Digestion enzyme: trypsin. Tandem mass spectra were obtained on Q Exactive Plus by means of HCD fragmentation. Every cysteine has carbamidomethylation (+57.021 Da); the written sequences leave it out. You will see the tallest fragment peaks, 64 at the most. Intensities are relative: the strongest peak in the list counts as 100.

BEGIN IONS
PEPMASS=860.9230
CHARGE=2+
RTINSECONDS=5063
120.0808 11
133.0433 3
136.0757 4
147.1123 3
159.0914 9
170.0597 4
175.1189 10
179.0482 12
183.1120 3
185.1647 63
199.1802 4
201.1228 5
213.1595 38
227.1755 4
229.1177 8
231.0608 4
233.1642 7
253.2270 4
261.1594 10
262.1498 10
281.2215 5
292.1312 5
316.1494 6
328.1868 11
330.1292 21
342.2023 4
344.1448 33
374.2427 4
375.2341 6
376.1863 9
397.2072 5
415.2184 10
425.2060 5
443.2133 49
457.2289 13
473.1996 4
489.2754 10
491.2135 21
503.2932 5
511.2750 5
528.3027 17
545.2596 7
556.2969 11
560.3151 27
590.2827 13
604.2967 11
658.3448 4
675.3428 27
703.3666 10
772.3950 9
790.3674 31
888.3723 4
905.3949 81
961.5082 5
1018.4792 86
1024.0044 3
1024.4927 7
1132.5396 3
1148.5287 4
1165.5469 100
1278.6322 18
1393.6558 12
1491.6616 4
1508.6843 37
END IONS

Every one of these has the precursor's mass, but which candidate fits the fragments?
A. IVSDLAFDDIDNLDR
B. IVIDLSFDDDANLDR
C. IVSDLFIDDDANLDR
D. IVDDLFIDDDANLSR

The answer is D.

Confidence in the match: 0.99
Peak assignments:
| m/z | ion |
|---|---|
| 175.1189 | y1 |
| 262.1498 | y2 |
| 375.2341 | y3 |
| 489.2754 | y4 |
| 560.3151 | y5 |
| 675.3428 | y6 |
| 790.3674 | y7 |
| 905.3949 | y8 |
| 1018.4792 | y9 |
| 1165.5469 | y10 |
| 1278.6322 | y11 |
| 1393.6558 | y12 |
| 1508.6843 | y13 |
| 213.1595 | b2 |
| 328.1868 | b3 |
| 443.2133 | b4 |
| 556.2969 | b5 |
| 703.3666 | b6 |
| 888.3723 | y8-NH3 |
| 1148.5287 | y10-NH3 |
| 1491.6616 | y13-NH3 |
| 425.2060 | b4-H2O |
| 185.1647 | a2 |
| 415.2184 | a4 |
| 528.3027 | a5 |
| 183.1120 | internal LS-H2O |
| 201.1228 | internal LS |
| 229.1177 | internal DL |
| 231.0608 | internal DD |
| 233.1642 | internal LF-CO |
| 261.1594 | internal LF |
| 330.1292 | internal VDD |
| 344.1448 | internal DDL |
| 374.2427 | internal LFI |
| 376.1863 | internal DLF |
| 491.2135 | internal DDLF |
| 120.0808 | F immonium |